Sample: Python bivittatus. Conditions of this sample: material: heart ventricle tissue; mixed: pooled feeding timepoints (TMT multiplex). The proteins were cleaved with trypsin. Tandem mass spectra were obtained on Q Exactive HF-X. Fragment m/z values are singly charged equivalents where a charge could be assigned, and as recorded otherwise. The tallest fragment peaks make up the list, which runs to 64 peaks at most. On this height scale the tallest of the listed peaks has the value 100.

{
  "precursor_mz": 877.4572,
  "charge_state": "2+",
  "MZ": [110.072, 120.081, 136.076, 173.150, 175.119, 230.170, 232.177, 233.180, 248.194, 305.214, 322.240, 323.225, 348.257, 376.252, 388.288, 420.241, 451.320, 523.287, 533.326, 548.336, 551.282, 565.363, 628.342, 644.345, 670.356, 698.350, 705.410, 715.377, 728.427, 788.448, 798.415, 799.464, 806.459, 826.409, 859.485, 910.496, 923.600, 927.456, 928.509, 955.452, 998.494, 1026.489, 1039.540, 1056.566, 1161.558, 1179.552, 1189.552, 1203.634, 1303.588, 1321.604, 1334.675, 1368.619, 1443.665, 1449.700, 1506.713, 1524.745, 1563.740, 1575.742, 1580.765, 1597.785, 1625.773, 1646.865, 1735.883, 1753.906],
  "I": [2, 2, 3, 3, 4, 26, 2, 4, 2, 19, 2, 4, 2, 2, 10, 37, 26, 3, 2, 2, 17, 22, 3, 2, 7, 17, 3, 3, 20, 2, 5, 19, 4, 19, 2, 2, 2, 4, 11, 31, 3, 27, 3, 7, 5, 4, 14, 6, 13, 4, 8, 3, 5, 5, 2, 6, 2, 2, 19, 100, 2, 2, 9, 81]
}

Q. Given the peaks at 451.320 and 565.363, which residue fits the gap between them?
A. For a gap of 114.043, the match is asparagine (N), with residue mass 114.043.

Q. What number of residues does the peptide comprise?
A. Residue count: 9.

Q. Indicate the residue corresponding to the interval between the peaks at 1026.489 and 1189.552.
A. The residue matching the gap of 163.063 is tyrosine (Y), residue mass 163.063.

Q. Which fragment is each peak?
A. 451.320: y1, 565.363: y2, 728.427: y3, 799.464: y4, 928.509: y5, 1056.566: y6, 1203.634: y7, 1334.675: y8, 420.241: b1, 551.282: b2, 698.350: b3, 826.409: b4, 955.452: b5, 1026.489: b6, 1189.552: b7, 1303.588: b8, 548.336: y2-NH3, 910.496: y5-H2O, 1039.540: y6-NH3, 523.287: a2, 670.356: a3, 798.415: a4, 927.456: a5, 998.494: a6, 1161.558: a7, 1753.906: p, 120.081: immonium F, 136.076: immonium Y, 305.214: tag ion

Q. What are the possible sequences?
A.
* [TMTpro]-DMFQEAYNK[TMTpro] (confident)

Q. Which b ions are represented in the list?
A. b1, b2, b3, b4, b5, b6, b7 and b8.

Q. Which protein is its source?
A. Atypical kinase COQ8A, mitochondrial (COQ8A, A0A9F2WD58), residues 633 to 641.